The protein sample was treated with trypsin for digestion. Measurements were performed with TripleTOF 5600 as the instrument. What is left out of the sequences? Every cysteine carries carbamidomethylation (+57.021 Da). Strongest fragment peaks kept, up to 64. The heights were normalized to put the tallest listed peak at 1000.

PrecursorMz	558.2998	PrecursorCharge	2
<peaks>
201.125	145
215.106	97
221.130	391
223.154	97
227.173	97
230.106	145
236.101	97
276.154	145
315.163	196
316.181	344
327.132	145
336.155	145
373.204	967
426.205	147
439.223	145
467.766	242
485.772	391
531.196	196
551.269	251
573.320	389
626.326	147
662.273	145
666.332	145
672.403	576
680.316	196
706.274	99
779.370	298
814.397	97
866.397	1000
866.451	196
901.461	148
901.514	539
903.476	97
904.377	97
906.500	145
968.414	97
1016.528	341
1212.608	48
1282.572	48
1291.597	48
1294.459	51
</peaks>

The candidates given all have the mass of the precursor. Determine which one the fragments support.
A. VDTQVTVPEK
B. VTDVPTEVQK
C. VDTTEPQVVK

(A)

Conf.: 99%
Interpreted peaks:
- b2, 215.106
- y2, 276.154
- y3, 373.204
- b4-H2O, 426.205
- y5, 573.320
- b6-H2O, 626.326
- y6, 672.403
- y8, 901.514
- y9, 1016.528